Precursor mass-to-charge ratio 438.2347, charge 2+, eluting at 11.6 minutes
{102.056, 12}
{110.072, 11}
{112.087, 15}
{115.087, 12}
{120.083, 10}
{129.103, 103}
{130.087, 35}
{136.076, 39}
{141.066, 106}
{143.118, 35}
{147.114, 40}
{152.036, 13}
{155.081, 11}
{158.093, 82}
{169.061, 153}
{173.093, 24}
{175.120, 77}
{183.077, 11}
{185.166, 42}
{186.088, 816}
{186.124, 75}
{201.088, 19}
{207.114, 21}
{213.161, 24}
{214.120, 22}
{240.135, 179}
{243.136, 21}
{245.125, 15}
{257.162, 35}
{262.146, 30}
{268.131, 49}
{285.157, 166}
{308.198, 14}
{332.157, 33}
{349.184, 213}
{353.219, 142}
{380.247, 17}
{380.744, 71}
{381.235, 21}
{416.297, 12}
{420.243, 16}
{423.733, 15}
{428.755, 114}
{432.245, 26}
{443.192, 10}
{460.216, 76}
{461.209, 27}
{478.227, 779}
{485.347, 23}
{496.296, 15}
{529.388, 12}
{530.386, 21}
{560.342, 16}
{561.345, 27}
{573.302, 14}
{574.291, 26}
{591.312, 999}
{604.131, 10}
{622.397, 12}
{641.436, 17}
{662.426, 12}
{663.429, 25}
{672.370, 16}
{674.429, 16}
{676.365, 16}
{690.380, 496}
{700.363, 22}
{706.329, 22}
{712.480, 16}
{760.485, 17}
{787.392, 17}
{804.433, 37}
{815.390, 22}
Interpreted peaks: y5 (591.31), b2 (186.09), y4 (478.23), y6 (690.38), y3 (349.18), b3 (285.16), b2-NH3 (169.06), a2 (158.09), y1 (175.12), y4-H2O (460.22), NV-CO internal (186.12), b3-NH3 (268.13), VL-CO internal (185.17), a3 (257.16), y3-NH3 (332.16), y5-NH3 (574.29), VL internal (213.16), NV internal (214.12), LE internal (243.14), y7-NH3 (787.39), y6-H2O (672.37), immonium R-NH3 (112.09), y2-NH3 (245.13), y5-H2O (573.30), immonium E (102.06)
Possible peptides: {"ANVLESSR": "very high, 99%"}
Formula: C35H62N12O14; Calculated monoisotopic mass: 874.4508 Da; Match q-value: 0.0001; Observed mass: 874.455 Da

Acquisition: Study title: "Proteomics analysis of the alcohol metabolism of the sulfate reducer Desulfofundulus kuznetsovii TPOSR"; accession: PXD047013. Sample origin: Desulfofundulus sp. TPOSR. Experimental condition: strain: TPOSR (DSM 110707); genome: GCF_011393055.1; material: cells; treatment: lactate (20 mM) as electron donor; time: mid-exponential phase. Proteins were subjected to digestion with trypsin. For these measurements the instrument was Orbitrap Exploris 480 and fragmentation was done by HCD.